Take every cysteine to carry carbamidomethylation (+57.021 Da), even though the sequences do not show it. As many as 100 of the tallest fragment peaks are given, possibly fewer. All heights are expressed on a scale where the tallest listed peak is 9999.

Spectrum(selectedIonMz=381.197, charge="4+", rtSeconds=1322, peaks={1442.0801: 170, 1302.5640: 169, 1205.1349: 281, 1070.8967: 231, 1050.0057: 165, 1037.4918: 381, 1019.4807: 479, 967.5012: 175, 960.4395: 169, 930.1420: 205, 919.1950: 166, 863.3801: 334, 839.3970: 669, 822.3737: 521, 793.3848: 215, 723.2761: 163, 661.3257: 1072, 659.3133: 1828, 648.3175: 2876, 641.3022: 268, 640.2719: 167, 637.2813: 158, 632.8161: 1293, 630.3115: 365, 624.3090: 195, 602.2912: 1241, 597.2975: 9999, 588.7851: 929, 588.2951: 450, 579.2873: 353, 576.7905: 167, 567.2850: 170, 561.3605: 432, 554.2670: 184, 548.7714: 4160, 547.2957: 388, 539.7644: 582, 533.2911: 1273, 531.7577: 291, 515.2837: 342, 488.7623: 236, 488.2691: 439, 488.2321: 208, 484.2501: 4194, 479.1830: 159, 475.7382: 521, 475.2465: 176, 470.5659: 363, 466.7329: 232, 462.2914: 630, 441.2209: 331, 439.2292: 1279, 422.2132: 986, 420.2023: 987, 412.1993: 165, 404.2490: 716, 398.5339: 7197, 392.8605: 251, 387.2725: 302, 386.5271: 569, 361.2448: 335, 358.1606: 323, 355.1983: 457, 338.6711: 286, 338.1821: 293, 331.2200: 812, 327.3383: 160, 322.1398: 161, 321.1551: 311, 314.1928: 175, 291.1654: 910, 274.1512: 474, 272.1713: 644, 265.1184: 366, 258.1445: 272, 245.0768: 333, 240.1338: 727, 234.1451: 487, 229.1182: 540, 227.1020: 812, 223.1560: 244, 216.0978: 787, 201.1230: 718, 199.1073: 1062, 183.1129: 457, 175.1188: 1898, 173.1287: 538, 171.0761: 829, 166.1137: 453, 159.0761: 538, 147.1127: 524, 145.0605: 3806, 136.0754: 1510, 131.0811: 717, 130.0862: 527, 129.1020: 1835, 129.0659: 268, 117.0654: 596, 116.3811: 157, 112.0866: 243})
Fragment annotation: 112.09 imm R-NH3; 117.07 int SG-CO; 129.07 int GA; 136.08 imm Y; 145.06 int SG; 166.11 y2++; 173.13 a2; 175.12 y1; 183.11 b2-H2O; 199.11 int PE-CO; 201.12 b2; 216.10 int SGA; 227.10 int PE; 240.13 b3-H2O; 258.14 b3; 274.15 y4++; 314.19 y2-NH3; 331.22 y2; 338.67 y5++; 355.20 int PEK; 398.53 y9+++; 420.20 y6++; 422.21 y10+++; 441.22 y11+++; 475.25 y7-H2O++; 475.74 y7-NH3++; 484.25 y7++; 531.76 b10++; 539.76 y8-H2O++; 547.30 y4; 548.77 y8++; 588.30 y9-H2O++; 588.79 y9-NH3++; 597.30 y9++; 624.31 y10-NH3++; 632.82 y10++; 659.31 y5-NH3; 661.33 y11++; 822.37 y6-NH3; 839.40 y6; 967.50 y7
What it could be:
1) ISGAPEKYESERR, probability 99%
Elemental formula: C64H104N20O23; Intensity explained: 66%; Protein match: Myelin-associated glycoprotein (MAG, P20916); Position in protein: 564-576; Protein's organism: Homo sapiens; Neutral mass: 1520.759 Da; Residues whose order the peaks leave open: I1-S2

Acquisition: organism=Homo sapiens. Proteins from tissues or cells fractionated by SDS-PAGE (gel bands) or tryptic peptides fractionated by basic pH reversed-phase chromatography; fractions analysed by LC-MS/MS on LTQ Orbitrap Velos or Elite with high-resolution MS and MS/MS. The proteins had been digested by trypsin. Note that fragmentation was by HCD.